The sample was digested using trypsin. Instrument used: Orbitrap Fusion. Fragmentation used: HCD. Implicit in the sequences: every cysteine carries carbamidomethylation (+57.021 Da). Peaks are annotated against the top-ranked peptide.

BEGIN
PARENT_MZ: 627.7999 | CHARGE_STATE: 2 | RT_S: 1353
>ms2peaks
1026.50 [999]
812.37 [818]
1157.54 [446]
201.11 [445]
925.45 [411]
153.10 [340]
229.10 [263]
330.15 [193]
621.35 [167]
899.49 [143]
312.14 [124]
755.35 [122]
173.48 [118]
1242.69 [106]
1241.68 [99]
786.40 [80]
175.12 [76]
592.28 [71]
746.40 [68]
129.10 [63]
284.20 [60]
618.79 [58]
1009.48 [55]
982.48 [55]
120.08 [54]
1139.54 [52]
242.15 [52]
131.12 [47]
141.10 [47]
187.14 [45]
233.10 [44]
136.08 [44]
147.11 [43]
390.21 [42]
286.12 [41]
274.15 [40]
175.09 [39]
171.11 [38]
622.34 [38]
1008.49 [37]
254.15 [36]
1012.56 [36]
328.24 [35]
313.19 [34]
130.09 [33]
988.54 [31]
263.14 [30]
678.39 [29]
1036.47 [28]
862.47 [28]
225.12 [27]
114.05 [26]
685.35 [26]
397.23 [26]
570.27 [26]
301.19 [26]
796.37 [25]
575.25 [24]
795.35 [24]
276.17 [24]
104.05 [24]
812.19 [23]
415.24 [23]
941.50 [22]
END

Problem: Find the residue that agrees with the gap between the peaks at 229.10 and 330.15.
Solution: The gap equals 101.05 and corresponds to threonine (T), which has a residue mass of 101.05.

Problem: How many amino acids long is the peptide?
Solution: 10 amino acid residues.

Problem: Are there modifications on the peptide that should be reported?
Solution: Yes, namely oxidation on W7.

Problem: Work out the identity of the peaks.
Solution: 104.05: immonium M, 136.08: immonium Y, 171.11: LG internal, 175.12: y1, 201.11: a2, 229.10: b2, 233.10: MT internal, 276.17: y2, 312.14: b3-H2O, 330.15: b3, 390.21: y3, 570.27: y9-H2O 2+, 575.25: y4-NH3, 592.28: y4, 618.79: p-H2O 2+, 755.35: y5, 795.35: y6-NH3, 812.37: y6, 925.45: y7, 1008.49: y8-H2O, 1026.50: y8, 1139.54: y9-H2O, 1157.54: y9

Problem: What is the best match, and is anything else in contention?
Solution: PMTLGYW[Oxidation]NTR
Match probability: 90%

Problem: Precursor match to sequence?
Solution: By calculation the m/z is 627.8004, which means an error of -0.8 ppm.

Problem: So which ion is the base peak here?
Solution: The peak at m/z 1026.50 comes from y8, that is, the last 8 residues (TLGYWNTR), charge 1+.

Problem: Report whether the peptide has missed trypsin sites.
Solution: There are none.